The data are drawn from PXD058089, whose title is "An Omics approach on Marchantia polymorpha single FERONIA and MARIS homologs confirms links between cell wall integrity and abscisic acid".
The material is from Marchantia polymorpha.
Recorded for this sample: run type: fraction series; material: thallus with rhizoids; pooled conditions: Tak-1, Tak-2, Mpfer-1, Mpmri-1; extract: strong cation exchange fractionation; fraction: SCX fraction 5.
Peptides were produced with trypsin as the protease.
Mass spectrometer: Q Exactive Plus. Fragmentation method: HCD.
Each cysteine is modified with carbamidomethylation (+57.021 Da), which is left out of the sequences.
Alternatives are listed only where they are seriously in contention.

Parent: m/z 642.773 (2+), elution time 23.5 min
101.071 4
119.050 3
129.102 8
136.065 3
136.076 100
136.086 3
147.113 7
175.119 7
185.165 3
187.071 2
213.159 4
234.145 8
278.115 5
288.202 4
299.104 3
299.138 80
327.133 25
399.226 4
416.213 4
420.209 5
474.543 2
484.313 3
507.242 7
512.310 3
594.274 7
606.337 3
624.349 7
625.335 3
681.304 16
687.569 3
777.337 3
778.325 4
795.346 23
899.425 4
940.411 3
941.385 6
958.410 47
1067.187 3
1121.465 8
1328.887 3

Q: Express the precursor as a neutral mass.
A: 1283.531 Da, obtained as 2 × (m/z − 1.00728).

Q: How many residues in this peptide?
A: Length: 11 residues.

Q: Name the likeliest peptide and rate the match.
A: YYYNSSSGESK
Conf.: near certain, 99%
Close rivals: none

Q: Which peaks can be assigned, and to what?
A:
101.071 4 unassigned
119.050 3 unassigned
129.102 8 y1-H2O+
136.065 3 unassigned
136.076 100 imm Y
136.086 3 unassigned
147.113 7 y1+
175.119 7 unassigned
185.165 3 unassigned
187.071 2 internal-GE
213.159 4 unassigned
234.145 8 y2+
278.115 5 internal-YN
288.202 4 unassigned
299.104 3 unassigned
299.138 80 a2+
327.133 25 b2+
399.226 4 unassigned
416.213 4 unassigned
420.209 5 y4+
474.543 2 unassigned
484.313 3 unassigned
507.242 7 y5+
512.310 3 unassigned
594.274 7 y6+
606.337 3 unassigned
624.349 7 unassigned
625.335 3 unassigned
681.304 16 y7+
687.569 3 unassigned
777.337 3 y8-H2O+
778.325 4 y8-NH3+
795.346 23 y8+
899.425 4 unassigned
940.411 3 unassigned
941.385 6 y9-NH3+
958.410 47 y9+
1067.187 3 unassigned
1121.465 8 y10+
1328.887 3 unassigned

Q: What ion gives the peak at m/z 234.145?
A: Assignment for m/z 234.145: y2+, i.e. the last 2 residues (SK), charge 1+.

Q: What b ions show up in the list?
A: b2.